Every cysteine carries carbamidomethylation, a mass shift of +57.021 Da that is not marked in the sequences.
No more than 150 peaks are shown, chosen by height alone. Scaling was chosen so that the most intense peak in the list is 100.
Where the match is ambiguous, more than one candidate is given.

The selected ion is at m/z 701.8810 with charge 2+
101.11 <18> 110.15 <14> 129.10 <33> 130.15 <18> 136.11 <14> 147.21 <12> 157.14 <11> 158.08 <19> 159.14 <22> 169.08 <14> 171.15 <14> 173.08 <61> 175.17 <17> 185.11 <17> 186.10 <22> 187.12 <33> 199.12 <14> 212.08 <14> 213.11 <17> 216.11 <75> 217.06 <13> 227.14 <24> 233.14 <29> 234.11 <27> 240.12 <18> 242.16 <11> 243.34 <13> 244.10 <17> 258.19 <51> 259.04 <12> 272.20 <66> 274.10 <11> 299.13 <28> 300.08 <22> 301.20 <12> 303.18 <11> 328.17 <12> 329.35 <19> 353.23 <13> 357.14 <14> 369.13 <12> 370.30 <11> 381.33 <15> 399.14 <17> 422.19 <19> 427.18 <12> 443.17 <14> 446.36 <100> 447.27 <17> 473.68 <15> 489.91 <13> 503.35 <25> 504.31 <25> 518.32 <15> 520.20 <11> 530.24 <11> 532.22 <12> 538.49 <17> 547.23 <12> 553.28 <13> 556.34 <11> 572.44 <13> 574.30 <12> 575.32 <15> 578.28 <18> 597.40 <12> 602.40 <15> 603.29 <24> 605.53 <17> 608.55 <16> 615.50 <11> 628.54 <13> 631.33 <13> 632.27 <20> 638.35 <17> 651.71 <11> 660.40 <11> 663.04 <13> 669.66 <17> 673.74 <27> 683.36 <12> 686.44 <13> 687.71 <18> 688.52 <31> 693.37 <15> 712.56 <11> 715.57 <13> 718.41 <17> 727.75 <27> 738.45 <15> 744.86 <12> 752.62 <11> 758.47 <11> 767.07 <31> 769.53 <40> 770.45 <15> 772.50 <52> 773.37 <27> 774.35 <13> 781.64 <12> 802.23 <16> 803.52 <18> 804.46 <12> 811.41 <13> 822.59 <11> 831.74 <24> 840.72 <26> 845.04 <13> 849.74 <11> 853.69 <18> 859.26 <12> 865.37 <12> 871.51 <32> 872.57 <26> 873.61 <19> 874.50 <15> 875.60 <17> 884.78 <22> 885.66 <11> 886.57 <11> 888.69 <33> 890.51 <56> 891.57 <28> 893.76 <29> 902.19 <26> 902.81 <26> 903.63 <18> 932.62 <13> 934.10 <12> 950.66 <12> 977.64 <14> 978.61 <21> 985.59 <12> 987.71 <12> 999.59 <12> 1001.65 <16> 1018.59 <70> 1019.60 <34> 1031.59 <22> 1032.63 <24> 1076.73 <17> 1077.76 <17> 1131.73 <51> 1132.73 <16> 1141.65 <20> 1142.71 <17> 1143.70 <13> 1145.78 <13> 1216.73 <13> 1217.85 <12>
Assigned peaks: 446.36 is y4, 1018.59 is y9, 272.20 is b3, 173.08 is b2, 890.51 is y8, 1131.73 is y10, 1019.60 is y9 M+1, 688.52 is y6, 891.57 is y8 M+1, 803.52 is y7, 175.17 is y1, 447.27 is y4 M+1, 1132.73 is y10 M+1, 575.32 is y5, 157.14 is y1-H2O
Rank 1: TAVLQSDLETLGR
P(correct): 99%
Lower-ranked matches: none found
Modified residues: none; Molecular formula: C59H103N17O22; Calculated mass: 1401.7464 Da; Share of listed intensity explained: 20%; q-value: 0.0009; Protein: Uncharacterized protein (TGME49_239050, A0A125YQ98); Organism: Toxoplasma gondii; Neutral mass: 1401.747 Da; Order taken from the database: T1-A2, T10-G12

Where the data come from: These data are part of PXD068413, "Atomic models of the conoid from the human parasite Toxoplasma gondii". The sample is from Toxoplasma gondii. Digestion was done with trypsin. Spectrometer: Orbitrap Eclipse. Low-resolution MS/MS; allow 0.5 m/z on fragment masses.